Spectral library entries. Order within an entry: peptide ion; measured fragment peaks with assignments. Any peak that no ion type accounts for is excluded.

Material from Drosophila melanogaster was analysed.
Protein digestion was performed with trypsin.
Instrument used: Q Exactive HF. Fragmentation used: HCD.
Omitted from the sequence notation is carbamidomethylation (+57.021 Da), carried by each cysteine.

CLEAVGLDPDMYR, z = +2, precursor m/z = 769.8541
136.076 5.3% (Y immonium)
175.119 8.2% (y1)
201.087 13.9% (int EA)
215.138 1.5% (int LE-CO)
228.135 1.9% (int AVG)
243.132 2.1% (int LE)
274.118 6.1% (b2)
286.139 2.0% (int GLD)
338.182 1.6% (y2)
385.206 1.4% (int VGLD)
469.221 16.6% (y3)
664.276 2.1% (y5-NH3)
681.303 100.0% (y5)
796.332 15.4% (y6)
909.404 7.0% (y7)
966.435 75.0% (y8)
1065.501 14.8% (y9)
Estimated confidence: confident

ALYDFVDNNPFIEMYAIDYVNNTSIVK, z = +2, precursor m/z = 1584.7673
246.181 12.6% (y2)
263.103 13.3% (int DF)
279.097 7.1% (int YD)
362.170 13.0% (int DFV)
392.181 16.1% (int LYD)
426.166 23.5% (int YDF)
446.297 24.3% (y4)
463.218 33.9% (b4)
487.253 17.3% (int PFIE)
547.344 16.3% (y5)
610.287 34.5% (b5)
661.397 26.0% (y6)
681.366 7.2% (a6)
709.361 22.3% (b6)
775.434 85.3% (y7)
781.362 12.0% (int PFIEMY)
824.378 14.6% (b7)
874.506 39.4% (y8)
921.409 12.0% (b8-NH3)
938.432 12.9% (b8)
1035.448 49.5% (b9-NH3)
1037.568 65.2% (y9)
1052.466 23.5% (b9)
1152.590 100.0% (y10)
1265.683 44.8% (y11)
1279.568 16.2% (b11-NH3)
1336.714 67.3% (y12)
1499.776 53.9% (y13)
1630.818 54.7% (y14)
1741.826 16.6% (y15-H2O)
1742.836 20.2% (y15-NH3)
1759.861 64.5% (y15)
1872.955 23.8% (y16)
2100.058 12.9% (y18-NH3)
2117.042 86.3% (y18)
2231.090 7.4% (y19)
Estimated confidence: confident

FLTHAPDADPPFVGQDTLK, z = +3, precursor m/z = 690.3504
147.113 26.5% (y1)
209.104 11.7% (int HA)
217.133 15.3% (int PF-CO)
233.164 25.3% (a2)
245.128 7.5% (int PF)
310.149 14.5% (int THA)
344.196 7.5% (b3-H2O)
361.243 8.0% (y3)
476.275 7.6% (y4)
481.264 12.5% (b4-H2O)
499.270 9.2% (b4)
502.774 35.7% (y9++)
542.306 23.2% (y10-H2O++)
551.300 65.4% (y10++)
570.310 45.6% (b5)
649.339 9.5% (b6-H2O)
661.355 70.3% (y6)
741.355 8.9% (y14-H2O++)
760.422 45.5% (y7)
835.400 31.6% (b8-H2O)
907.483 38.1% (y8)
950.429 8.9% (b9-H2O)
968.448 100.0% (b9)
1004.540 67.6% (y9)
1065.509 8.9% (b10)
Estimated confidence: confident